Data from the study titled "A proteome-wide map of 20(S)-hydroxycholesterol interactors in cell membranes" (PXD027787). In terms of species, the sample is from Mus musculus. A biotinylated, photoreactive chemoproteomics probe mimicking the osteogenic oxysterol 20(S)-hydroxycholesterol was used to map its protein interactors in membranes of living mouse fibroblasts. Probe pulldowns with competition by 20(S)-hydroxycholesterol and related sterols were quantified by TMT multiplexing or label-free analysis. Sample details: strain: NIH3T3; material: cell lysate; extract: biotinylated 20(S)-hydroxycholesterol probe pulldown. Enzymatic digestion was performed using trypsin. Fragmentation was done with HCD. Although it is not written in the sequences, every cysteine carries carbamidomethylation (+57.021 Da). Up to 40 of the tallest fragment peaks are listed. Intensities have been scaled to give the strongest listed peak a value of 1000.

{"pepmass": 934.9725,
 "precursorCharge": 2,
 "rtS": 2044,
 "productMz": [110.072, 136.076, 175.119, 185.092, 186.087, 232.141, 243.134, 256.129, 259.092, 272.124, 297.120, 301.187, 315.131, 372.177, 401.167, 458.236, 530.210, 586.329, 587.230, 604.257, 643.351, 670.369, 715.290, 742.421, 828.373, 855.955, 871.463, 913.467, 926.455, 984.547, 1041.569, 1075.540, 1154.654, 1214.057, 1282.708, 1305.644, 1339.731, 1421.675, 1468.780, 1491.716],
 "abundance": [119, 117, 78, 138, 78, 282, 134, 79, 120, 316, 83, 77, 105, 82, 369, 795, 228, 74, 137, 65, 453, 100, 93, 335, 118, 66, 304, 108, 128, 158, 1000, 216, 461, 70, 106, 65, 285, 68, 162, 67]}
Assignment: [Carbamyl]-DLEEGQLGLEVGKPEGR
Assignment confidence: fairly confident
Other possibilities: none close
Modifications: carbamylation on the N-terminus; Chemical formula: C78H129N23O30; Calculated mass: 1867.9276 Da; Precursor mass error: +1.5 ppm; Share of listed intensity explained: 85%; From protein: Chondroitin sulfate proteoglycan 4 (Cspg4, Q8VHY0); Residues: 2122-2138; Species: Mus musculus; Precursor neutral mass: 1867.930 Da
Annotated peaks:
1041.569 → y10+
458.236 → y4+
1154.654 → y11+
643.351 → y6+
401.167 → b3+
742.421 → y7+
272.124 → b2+
871.463 → y8+
1339.731 → y13+
232.141 → y2+
530.210 → b4+
1468.780 → y14+
984.547 → y9+
587.230 → b5+
243.134 → internal-LE
926.455 → p-NH3++
259.092 → internal-EE
828.373 → b7+
1282.708 → y12+
315.131 → internal-EGQ
670.369 → y13++
715.290 → b6+
297.120 → internal-EGQ-H2O
372.177 → internal-LEE
175.119 → y1+
186.087 → internal-GQ
586.329 → y5+
855.955 → y16++